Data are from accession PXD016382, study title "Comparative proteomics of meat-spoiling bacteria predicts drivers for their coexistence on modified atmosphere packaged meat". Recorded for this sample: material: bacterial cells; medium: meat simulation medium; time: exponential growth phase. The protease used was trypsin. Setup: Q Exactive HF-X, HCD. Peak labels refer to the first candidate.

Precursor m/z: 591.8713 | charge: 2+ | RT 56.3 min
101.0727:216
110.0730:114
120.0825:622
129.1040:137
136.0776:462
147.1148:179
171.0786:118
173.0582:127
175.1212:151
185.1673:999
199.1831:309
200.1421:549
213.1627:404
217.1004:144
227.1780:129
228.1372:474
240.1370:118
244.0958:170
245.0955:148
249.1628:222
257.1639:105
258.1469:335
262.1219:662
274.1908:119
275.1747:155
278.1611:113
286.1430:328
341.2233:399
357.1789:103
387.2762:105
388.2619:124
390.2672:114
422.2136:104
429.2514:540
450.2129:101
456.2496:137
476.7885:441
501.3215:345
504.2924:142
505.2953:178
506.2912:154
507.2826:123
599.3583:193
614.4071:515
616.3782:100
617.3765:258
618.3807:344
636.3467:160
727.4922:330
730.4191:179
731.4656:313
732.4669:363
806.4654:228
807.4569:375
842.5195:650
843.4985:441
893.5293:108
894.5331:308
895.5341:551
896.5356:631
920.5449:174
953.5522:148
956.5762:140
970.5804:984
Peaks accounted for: y1 +R 175.1212 | y2 +V 274.1908 | y3 +I 387.2762 | y4 +N 501.3215 | y5 +L 614.4071 | y6 +I 727.4922 | y7 +D 842.5195 | y8 +Q 970.5804 | b2 +IV 213.1627 | b3 +Q 341.2233 | b4 +D 456.2496 | y2-NH3 257.1639 | y8-NH3 953.5522 | y8-H2O 2+ 476.7885 | a2 185.1673 | internal QDI 357.1789 | Imm-Q 101.0727
Possible sequences:
1. IVQDILNIVR | 99%
Mods: none | Elemental formula: C53H95N15O15 | Theoretical neutral mass: 1181.7132 Da | Error: +12.5 ppm | Matched intensity: 34% | Backbone bonds with an ion: 8 of 9 | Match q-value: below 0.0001 | Observed mass: 1181.728 Da | Order taken from the database: I1-V2